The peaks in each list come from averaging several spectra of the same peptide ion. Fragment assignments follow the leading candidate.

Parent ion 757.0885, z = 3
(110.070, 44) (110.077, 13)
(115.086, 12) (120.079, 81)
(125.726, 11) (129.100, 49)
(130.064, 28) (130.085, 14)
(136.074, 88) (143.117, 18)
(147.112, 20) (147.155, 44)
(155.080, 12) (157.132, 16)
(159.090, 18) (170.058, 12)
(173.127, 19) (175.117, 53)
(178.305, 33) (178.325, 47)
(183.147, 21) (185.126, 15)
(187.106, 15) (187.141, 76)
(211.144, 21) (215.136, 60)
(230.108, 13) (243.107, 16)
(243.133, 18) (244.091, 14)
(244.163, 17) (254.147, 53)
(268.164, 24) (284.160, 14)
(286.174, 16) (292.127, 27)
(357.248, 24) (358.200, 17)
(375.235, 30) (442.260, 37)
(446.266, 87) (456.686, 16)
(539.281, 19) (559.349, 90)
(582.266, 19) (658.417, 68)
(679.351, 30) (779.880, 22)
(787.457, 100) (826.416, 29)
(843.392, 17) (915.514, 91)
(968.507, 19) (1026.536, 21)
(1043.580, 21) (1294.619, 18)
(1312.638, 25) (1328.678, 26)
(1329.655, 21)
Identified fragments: 157.132: internal LA-CO | 175.117: y1 | 185.126: internal LA | 187.106: internal VS | 187.141: a2 | 215.136: b2 | 243.107: internal NQ | 244.163: a3 | 254.147: b3-H2O | 358.200: y3-NH3 | 375.235: y3 | 442.260: b5 | 446.266: y4 | 559.349: y5 | 658.417: y6 | 787.457: y7 | 915.514: y8 | 1026.536: y9-NH3 | 1043.580: y9 | 1328.678: y12
Possible sequences:
- ITGLGIVSSIGNNQQEVLASLR (99%)
Modified residues: none; Theoretical neutral mass: 2268.2438 Da; Protein match: 3-oxoacyl-[acyl-carrier-protein] synthase 1 (fabB, P0A953); Residues: 6-27; Protein's organism: Escherichia coli; Residues the ladder does not order: I1-T2, G3-G5, I6-I10, G11-N13, S20-L21

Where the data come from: The sample was prepared from Escherichia coli. The data were collected using HCD fragmentation.